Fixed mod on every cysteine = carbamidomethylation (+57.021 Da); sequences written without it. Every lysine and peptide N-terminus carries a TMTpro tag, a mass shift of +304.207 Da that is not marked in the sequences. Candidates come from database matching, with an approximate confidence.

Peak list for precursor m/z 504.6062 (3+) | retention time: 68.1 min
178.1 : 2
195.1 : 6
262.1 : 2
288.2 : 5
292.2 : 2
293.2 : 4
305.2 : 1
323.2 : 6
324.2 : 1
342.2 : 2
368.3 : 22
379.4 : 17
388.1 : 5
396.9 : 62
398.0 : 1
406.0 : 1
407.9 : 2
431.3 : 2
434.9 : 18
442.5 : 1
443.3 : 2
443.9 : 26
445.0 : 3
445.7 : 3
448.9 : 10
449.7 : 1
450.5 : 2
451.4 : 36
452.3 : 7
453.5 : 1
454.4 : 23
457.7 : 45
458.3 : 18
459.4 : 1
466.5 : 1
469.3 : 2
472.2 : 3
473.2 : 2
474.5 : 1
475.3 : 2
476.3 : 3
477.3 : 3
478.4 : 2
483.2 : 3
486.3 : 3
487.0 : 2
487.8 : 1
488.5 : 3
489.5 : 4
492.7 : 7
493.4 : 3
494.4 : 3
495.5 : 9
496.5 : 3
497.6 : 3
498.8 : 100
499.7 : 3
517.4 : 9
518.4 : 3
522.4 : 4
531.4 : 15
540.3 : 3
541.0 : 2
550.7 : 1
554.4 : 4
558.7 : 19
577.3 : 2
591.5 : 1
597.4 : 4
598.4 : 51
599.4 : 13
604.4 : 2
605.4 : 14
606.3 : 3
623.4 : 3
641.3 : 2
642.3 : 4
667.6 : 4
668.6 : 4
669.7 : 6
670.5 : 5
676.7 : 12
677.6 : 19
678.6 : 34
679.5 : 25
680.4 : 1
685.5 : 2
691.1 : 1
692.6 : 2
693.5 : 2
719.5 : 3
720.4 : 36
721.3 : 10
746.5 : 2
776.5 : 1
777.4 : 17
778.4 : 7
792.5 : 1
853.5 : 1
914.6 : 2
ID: GNEN(deam)GHFK 98%
Mods: deamidation on N4; Chemical formula: C54[13C]14H104N14[15N]4O20; Calculated mass: 1510.8025 Da; Precursor mass error: -3.8 ppm; Cleavages seen: 6 of 7; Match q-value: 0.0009; Species: Homo sapiens; Observed mass: 1510.797 Da; Stretches of unproven order: G1-N2
Ion assignments:
- y3++, 368.3
- y4++, 396.9
- b6-H2O++, 448.9
- y1, 451.4
- y1 13C, 452.3
- y5++, 454.4
- b6++, 457.7
- b2, 476.3
- parent-H2O+++, 498.8
- b7++, 531.4
- y2, 598.4
- y2 13C, 599.4
- b3, 605.4
- b3 13C, 606.3
- b4, 720.4
- b4 13C, 721.3
- b5, 777.4
- b5 13C, 778.4

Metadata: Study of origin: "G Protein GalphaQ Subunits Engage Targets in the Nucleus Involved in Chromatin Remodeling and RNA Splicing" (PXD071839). The material is from Homo sapiens. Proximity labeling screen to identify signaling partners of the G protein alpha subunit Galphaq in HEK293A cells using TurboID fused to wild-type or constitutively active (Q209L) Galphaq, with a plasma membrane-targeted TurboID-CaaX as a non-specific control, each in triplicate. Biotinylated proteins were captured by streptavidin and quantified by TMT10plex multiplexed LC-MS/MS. The sample: strain: HEK293A; material: cells; extract: streptavidin pulldown of biotinylated proteins; multiplexed conditions: Galphaq(Q209L)-TurboID, Galphaq(wild type)-TurboID, TurboID-CaaX control. Proteins were proteolysed with trypsin. Fragmentation: CID; instrument: Orbitrap Fusion. MS2 resolution: low (0.5 m/z tolerance).